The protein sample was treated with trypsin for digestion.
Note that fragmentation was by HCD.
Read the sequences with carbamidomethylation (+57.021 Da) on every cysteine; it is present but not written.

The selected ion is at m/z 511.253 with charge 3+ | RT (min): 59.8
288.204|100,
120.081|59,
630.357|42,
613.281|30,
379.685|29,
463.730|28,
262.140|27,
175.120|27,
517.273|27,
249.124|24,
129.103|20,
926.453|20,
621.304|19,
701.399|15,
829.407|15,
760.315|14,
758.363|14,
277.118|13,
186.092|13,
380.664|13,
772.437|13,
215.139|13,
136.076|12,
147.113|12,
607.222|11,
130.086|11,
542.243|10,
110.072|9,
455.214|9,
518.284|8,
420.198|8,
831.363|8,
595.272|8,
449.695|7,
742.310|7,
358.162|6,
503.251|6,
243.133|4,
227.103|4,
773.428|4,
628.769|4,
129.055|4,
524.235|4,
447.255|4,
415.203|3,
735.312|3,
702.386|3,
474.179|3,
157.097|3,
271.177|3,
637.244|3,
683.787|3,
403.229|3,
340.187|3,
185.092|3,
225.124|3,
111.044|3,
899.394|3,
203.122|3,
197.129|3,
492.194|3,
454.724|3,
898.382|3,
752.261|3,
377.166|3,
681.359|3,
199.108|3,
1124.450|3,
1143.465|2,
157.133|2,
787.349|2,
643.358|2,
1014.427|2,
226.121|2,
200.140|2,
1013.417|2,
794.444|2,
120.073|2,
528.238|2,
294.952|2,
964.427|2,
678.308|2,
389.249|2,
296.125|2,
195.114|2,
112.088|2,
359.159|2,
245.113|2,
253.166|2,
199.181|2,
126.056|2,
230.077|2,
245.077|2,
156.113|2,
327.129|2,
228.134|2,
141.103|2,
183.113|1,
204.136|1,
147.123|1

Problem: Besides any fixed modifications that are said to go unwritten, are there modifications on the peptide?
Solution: Reportable modification: yes; oxidation on M7.

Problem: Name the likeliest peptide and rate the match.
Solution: SPELDAM(ox)AALNDIR (99%)

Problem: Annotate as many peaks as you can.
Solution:
175.120	y1
288.204	y2
403.229	y3
517.273	y4
630.357	y5
701.399	y6
772.437	y7
185.092	b2
542.243	b5
613.281	b6
760.315	b7
831.363	b8
271.177	y2-17
296.125	b3-18
524.235	b5-18
595.272	b6-18
742.310	b7-18
157.097	a2
340.187	int PEL
358.162	int ELD
455.214	int PELD
112.088	imm R-17

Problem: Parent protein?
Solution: N-chimaerin (CHN1, P15882), residues 429 to 442.

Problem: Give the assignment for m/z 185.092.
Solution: That peak, m/z 185.092, is b2: the first 2 residues (SP), charge 1+.

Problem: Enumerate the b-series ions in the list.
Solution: b2, b5, b6, b7 and b8.

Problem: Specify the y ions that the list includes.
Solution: y1, y2, y3, y4, y5, y6 and y7.